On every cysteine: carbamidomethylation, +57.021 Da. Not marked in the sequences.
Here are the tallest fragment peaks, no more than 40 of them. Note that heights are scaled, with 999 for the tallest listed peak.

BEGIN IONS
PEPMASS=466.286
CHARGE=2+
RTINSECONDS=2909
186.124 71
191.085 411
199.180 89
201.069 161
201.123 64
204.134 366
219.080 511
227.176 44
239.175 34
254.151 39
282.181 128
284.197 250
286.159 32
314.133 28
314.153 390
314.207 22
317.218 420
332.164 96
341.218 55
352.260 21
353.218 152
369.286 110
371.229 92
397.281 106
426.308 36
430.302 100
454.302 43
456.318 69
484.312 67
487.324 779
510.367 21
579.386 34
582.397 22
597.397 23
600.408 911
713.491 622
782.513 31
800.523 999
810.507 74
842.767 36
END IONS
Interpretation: MSILGLLGK
Estimated confidence: 0.99
Alternatives: none
Chemical formula: C42H78N10O11S
Matched intensity: 87%
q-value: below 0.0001
From protein: Meiotic expression up-regulated protein 6 PH domain-containing protein (CTHT_0073550, G0SHV9)
Organism: Chaetomium thermophilum
Observed mass: 930.557 Da
Order not shown by the fragments: G8-K9
Assignments: y2 (204.13), y3 (317.22), y4 (430.30), y5 (487.32), y6 (600.41), y7 (713.49), y8 (800.52), b2 (219.08), b3 (332.16), y2-H2O (186.12), y8-H2O (782.51), b2-H2O (201.07), b3-H2O (314.15), a2 (191.09), internal IL-CO (199.18), internal SI (201.12), internal IL (227.18), internal ILG (284.20), internal SIL (314.21), internal GLLG (341.22), internal SILG (371.23), internal ILGL (397.28)

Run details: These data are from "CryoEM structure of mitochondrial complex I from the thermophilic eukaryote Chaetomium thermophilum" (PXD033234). The sample under study is from Thermochaetoides thermophila. Conditions of this sample: material: purified mitochondrial complex I. Protease: trypsin. Peptides were fragmented with HCD and the spectra were recorded on Orbitrap Fusion Lumos.